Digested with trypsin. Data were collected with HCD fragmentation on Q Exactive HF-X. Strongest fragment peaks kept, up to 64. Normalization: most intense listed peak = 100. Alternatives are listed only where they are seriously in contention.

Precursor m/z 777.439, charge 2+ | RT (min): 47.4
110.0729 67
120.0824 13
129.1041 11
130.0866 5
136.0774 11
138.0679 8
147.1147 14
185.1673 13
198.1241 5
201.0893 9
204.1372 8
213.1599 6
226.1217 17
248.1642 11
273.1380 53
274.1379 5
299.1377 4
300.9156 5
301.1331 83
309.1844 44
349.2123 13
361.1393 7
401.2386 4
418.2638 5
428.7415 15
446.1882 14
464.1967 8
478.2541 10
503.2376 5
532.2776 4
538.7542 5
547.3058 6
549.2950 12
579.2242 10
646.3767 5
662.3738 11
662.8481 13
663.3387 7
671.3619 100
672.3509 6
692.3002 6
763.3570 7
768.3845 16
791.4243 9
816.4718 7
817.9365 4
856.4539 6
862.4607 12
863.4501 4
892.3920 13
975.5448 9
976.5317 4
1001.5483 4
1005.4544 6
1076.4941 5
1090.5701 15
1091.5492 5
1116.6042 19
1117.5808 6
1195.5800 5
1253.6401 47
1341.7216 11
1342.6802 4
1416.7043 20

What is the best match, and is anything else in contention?
IVPQN(+0.98)NAGLVETLGK, 85%; alternatively IVPQNN(+0.98)AGLVETLGK, 15%
The doubt is over which residue is modified.

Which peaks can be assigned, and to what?
y1-NH3 (130.0866); y1 (147.1147); a2 (185.1673); y2 (204.1372); b2 (213.1599); y4-NH3 (401.2386); y4 (418.2638); y5 (547.3058); y6 (646.3767); y13-NH3++ (662.8481); y13++ (671.3619); y8 (816.4718); y10 (1001.5483); y11 (1116.6042); y13 (1341.7216)

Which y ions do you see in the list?
y1, y2, y4, y5, y6, y8, y10, y11 and y13.

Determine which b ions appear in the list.
b2.

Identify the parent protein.
SPFH domain-containing protein (KIJ07_06450, A0ABS7V524, Leuconostoc gelidum), residues 6 to 20; number of other genes with the same peptide: 1.

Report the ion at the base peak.
m/z 671.3619 corresponds to y13++, i.e. the last 13 residues (PQNNAGLVETLGK), charge 2+.